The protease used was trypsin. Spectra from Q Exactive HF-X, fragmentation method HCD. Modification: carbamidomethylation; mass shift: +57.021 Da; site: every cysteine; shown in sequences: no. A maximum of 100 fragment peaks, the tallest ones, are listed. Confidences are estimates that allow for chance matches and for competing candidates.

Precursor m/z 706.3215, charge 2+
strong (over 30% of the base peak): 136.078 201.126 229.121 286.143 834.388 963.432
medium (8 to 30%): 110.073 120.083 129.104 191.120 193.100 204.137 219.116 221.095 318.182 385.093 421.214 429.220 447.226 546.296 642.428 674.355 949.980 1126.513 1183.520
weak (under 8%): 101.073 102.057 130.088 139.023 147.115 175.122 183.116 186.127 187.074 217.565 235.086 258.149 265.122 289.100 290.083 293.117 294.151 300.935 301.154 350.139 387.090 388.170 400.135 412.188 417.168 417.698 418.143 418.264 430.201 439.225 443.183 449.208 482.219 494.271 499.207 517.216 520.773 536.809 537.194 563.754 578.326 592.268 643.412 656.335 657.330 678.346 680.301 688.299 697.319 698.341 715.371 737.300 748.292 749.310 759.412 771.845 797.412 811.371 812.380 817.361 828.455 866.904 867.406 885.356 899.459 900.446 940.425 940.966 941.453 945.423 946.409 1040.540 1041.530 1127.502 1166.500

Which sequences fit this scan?
DLGYECQVENGK (confidence 0.99)

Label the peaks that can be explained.
m/z 147.115: y1
m/z 204.137: y2
m/z 318.182: y3
m/z 447.226: y4
m/z 546.296: y5
m/z 674.355: y6
m/z 834.388: y7
m/z 417.698: y7(2+)
m/z 963.432: y8
m/z 482.219: y8(2+)
m/z 563.754: y9(2+)
m/z 1183.520: y10
m/z 592.268: y10(2+)
m/z 229.121: b2
m/z 286.143: b3
m/z 449.208: b4
m/z 129.104: y1-H2O
m/z 130.088: y1-NH3
m/z 186.127: y2-H2O
m/z 301.154: y3-NH3
m/z 429.220: y4-H2O
m/z 430.201: y4-NH3
m/z 657.330: y6-NH3
m/z 817.361: y7-NH3
m/z 945.423: y8-H2O
m/z 946.409: y8-NH3
m/z 1166.500: y10-NH3
m/z 201.126: a2
m/z 258.149: a3
m/z 421.214: a4
m/z 697.319: precursor-H2O(2+)
m/z 193.100: GY-CO internal
m/z 221.095: GY internal
m/z 265.122: YE-CO internal
m/z 289.100: CQ internal
m/z 290.083: EC internal
m/z 293.117: YE internal
m/z 350.139: GYE internal
m/z 388.170: CQV internal
m/z 400.135: ECQ-H2O internal
m/z 418.143: ECQ internal
m/z 517.216: ECQV internal
m/z 101.073: imm Q
m/z 102.057: imm E
m/z 136.078: imm Y

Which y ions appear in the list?
y1, y2, y3, y4, y5, y6, y7, y8, y9 and y10.

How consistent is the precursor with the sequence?
That is an error of +14.1 ppm, since the calculated m/z is 706.3115.